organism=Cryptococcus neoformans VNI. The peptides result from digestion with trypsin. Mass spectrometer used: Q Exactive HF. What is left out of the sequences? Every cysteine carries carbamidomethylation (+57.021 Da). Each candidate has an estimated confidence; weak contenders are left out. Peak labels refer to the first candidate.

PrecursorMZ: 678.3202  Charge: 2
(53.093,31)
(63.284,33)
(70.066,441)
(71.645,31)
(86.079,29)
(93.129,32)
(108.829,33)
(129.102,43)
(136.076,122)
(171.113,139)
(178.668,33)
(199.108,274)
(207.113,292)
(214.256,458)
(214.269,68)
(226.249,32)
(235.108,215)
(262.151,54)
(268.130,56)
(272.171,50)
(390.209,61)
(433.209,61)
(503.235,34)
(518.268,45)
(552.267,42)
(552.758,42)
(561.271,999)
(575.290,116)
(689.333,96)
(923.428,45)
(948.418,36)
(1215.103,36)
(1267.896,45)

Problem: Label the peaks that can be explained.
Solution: [(262.151, "y2"), (390.209, "y3"), (518.268, "y4"), (575.290, "y5"), (689.333, "y6"), (923.428, "y8"), (561.271, "y10 2+"), (235.108, "b2"), (433.209, "b4"), (552.267, "y10-H2O 2+"), (552.758, "y10-NH3 2+"), (948.418, "b9-H2O"), (207.113, "a2"), (171.113, "int PT-CO"), (199.108, "int PT"), (70.066, "P immonium"), (136.076, "Y immonium")]

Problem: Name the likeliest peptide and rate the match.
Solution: YAPTSFNGQQSR, 99%

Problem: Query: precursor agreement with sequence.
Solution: Since the calculated m/z is 678.3206, the error works out to -0.5 ppm.